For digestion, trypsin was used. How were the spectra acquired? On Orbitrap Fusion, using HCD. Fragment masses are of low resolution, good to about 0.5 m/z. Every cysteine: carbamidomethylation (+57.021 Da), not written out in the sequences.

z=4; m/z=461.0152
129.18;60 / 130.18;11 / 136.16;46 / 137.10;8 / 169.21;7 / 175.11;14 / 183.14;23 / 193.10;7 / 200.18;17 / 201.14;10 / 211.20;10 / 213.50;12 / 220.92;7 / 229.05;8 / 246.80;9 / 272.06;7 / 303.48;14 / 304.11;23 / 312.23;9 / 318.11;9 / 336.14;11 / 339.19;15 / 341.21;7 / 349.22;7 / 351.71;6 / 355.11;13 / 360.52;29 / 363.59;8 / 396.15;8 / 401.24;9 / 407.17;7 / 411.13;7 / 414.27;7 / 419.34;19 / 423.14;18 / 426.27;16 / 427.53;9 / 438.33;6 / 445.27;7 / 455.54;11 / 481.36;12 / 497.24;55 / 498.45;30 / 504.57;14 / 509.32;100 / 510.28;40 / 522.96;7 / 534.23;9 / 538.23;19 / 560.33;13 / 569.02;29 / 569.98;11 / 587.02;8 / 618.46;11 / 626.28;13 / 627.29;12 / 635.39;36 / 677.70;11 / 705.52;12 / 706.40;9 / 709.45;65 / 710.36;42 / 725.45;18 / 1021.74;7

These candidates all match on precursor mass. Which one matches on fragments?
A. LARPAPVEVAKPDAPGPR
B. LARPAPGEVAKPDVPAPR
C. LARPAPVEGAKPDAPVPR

(A)

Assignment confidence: firm, 99%
Peaks accounted for:
175.11 → y1
272.06 → y2
426.27 → y4
497.24 → y5
709.45 → y7
419.34 → y8^2+
504.57 → y10^2+
569.02 → y11^2+
618.46 → y12^2+
341.21 → b3
438.33 → b4
509.32 → b5
705.52 → b7
481.36 → a5
510.28 → b5 iso1